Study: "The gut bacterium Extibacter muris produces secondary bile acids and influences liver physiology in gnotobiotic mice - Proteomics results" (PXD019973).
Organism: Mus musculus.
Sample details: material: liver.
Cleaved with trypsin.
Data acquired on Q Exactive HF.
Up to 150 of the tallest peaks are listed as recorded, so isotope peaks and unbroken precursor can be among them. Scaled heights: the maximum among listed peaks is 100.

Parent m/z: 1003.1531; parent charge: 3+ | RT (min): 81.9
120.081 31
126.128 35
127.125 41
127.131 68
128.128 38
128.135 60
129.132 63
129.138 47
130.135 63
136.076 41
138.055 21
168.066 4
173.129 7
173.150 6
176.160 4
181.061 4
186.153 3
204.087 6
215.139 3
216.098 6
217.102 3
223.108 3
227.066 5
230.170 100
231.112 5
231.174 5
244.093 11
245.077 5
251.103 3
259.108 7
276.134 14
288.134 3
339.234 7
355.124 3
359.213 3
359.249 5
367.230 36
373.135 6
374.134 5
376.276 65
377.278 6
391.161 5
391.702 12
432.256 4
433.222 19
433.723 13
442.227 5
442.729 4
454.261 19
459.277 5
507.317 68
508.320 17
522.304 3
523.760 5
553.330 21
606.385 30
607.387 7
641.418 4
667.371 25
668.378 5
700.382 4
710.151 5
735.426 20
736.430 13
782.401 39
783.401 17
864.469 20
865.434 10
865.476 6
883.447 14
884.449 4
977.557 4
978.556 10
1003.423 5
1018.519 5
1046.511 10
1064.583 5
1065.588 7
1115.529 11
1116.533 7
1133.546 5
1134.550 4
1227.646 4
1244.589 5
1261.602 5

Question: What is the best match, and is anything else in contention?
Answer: (+229.16)-HSVNN(+0.98)TYSQFQDEYSLEEVMK(+229.16) 98%

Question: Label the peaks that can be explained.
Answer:
376.276  y_1
507.317  y_2
606.385  y_3
735.426  y_4
864.469  y_5
977.557  y_6
1064.583  y_7
1227.646  y_8
367.230  b_1
454.261  b_2
553.330  b_3
667.371  b_4
782.401  b_5
391.702  b_5²⁺
883.447  b_6
442.227  b_6²⁺
1046.511  b_7
523.760  b_7²⁺
1133.546  b_8
1261.602  b_9
359.249  y_1-NH3
359.213  y_4-H2O²⁺
865.434  b_6-H2O
433.222  b_6-H2O²⁺
1115.529  b_8-H2O
339.234  a_1
1018.519  a_7
216.098  int(SQ)
223.108  int(YS-CO)
227.066  int(DE-H2O)
244.093  int(QD)
245.077  int(DE)
251.103  int(YS)
276.134  int(QF)
355.124  int(QDE-H2O)
373.135  int(QDE)
391.161  int(FQD)
120.081  immonium F
136.076  immonium Y
230.170  cleaved tag
126.128  reporter ion
127.125  reporter ion
127.131  reporter ion
128.128  reporter ion
128.135  reporter ion
129.132  reporter ion
129.138  reporter ion
130.135  reporter ion
231.174  cleaved tag iso1
377.278  y_1 iso1
433.723  b_6-H2O²⁺ iso1
442.729  b_6²⁺ iso1
508.320  y_2 iso1
607.387  y_3 iso1
668.378  b_4 iso1
736.430  y_4 iso1
783.401  b_5 iso1
865.476  y_5 iso1
884.449  b_6 iso1
1116.533  b_8-H2O iso1
1134.550  b_8 iso1

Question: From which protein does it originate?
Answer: Sterol carrier protein 2 (Scp2, P32020), residues 191 to 211.

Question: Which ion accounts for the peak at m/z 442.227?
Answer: Assignment for m/z 442.227: b_6²⁺, i.e. the first 6 residues (HSVNNT), charge 2+.

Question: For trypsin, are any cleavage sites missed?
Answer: Missed sites: 0.